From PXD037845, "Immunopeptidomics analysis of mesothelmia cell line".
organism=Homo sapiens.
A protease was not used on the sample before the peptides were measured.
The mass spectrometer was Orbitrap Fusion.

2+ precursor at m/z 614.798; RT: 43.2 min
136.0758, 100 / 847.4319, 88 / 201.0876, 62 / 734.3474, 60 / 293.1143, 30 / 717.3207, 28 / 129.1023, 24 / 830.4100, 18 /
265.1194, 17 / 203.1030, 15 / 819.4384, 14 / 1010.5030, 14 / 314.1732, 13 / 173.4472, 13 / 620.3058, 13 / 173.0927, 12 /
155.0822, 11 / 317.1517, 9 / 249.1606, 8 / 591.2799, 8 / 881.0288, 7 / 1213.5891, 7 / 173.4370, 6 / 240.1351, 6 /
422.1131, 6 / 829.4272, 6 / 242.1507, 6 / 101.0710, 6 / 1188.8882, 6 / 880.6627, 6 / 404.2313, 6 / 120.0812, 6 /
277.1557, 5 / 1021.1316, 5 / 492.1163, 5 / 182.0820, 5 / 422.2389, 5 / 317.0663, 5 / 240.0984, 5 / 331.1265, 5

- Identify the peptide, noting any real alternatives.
  * KQFSENIYEA	near certain

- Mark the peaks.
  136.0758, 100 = immonium Y / 847.4319, 88 = b7 / 201.0876, 62 = y2-H2O / 734.3474, 60 = b6 / 293.1143, 30 = int. YE / 717.3207, 28 = b6-NH3 / 129.1023, 24 = unassigned / 830.4100, 18 = b7-NH3 /
265.1194, 17 = int. YE-CO / 203.1030, 15 = unassigned / 819.4384, 14 = a7 / 1010.5030, 14 = b8 / 314.1732, 13 = unassigned / 173.4472, 13 = unassigned / 620.3058, 13 = b5 / 173.0927, 12 = unassigned /
155.0822, 11 = unassigned / 317.1517, 9 = unassigned / 249.1606, 8 = int. IY-CO / 591.2799, 8 = y5-H2O / 881.0288, 7 = unassigned / 1213.5891, 7 = unassigned / 173.4370, 6 = unassigned / 240.1351, 6 = b2-NH3 /
422.1131, 6 = unassigned / 829.4272, 6 = b7-H2O / 242.1507, 6 = unassigned / 101.0710, 6 = immonium Q / 1188.8882, 6 = unassigned / 880.6627, 6 = unassigned / 404.2313, 6 = b3 / 120.0812, 6 = immonium F /
277.1557, 5 = int. IY / 1021.1316, 5 = unassigned / 492.1163, 5 = unassigned / 182.0820, 5 = unassigned / 422.2389, 5 = unassigned / 317.0663, 5 = unassigned / 240.0984, 5 = unassigned / 331.1265, 5 = int. SEN

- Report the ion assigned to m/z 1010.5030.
  m/z 1010.5030 is due to b8, that is, the first 8 residues (KQFSENIY), charge 1+.